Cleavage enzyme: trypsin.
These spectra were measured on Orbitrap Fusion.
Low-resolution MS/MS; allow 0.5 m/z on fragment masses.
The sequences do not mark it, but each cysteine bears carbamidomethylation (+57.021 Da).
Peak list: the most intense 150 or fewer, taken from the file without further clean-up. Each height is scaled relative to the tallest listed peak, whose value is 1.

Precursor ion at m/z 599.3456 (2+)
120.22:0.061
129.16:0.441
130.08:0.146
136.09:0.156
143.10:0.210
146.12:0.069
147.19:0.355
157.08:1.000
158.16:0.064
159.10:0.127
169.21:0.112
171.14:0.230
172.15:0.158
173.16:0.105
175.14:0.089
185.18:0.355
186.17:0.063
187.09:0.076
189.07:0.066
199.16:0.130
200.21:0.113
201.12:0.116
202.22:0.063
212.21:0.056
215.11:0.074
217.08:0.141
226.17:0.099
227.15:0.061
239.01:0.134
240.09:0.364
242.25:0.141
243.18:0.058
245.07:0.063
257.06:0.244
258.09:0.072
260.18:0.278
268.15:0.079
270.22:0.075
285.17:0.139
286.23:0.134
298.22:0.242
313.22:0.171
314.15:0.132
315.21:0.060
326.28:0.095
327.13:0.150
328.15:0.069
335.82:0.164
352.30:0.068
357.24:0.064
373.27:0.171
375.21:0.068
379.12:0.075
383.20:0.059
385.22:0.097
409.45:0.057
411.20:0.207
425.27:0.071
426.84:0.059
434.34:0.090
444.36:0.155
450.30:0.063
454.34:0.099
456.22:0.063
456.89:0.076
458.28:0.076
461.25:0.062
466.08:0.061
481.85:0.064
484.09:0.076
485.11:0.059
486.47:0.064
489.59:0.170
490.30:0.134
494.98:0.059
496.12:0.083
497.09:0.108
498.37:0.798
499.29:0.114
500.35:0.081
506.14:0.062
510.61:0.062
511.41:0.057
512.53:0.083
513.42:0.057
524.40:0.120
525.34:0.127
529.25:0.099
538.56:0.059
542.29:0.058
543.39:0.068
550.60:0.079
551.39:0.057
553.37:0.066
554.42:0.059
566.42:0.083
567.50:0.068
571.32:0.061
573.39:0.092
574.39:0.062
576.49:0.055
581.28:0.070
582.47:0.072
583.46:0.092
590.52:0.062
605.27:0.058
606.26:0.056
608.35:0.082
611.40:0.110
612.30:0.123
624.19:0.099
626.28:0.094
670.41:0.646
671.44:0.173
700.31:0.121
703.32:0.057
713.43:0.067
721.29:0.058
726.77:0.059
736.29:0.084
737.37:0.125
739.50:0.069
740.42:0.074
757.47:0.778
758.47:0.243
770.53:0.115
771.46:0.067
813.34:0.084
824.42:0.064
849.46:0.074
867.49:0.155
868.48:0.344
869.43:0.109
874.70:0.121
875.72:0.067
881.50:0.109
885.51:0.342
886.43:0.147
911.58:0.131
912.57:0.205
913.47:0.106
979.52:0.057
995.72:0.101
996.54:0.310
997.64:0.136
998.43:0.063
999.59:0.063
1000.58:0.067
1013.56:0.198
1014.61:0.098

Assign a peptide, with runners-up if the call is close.
AIQQSPEALLK, probability 0.99

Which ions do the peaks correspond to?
{"157.08": "a2", "757.47": "y7", "670.41": "y6", "129.16": "y1-H2O", "185.18": "b2", "147.19": "y1", "868.48": "y8-NH3", "885.51": "y8", "996.54": "y9-NH3", "260.18": "y2", "758.47": "y7 iso1", "1013.56": "y9", "671.44": "y6 iso1", "313.22": "b3", "373.27": "y3", "335.82": "y6²⁺", "867.49": "y8-H2O", "444.36": "y4", "886.43": "y8 iso1", "285.17": "a3", "997.64": "y9-NH3 iso1", "737.37": "b7-NH3", "869.43": "y8-NH3 iso1", "1014.61": "y9 iso1", "573.39": "y5", "608.35": "b6-NH3", "740.42": "y7-NH3", "739.50": "y7-H2O"}

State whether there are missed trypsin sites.
None were missed.

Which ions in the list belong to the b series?
b2 and b3.

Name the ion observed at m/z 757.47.
m/z 757.47 is labelled y7, which refers to the last 7 residues (SPEALLK), charge 1+.

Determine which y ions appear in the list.
y1, y2, y3, y4, y5, y6, y7, y8 and y9.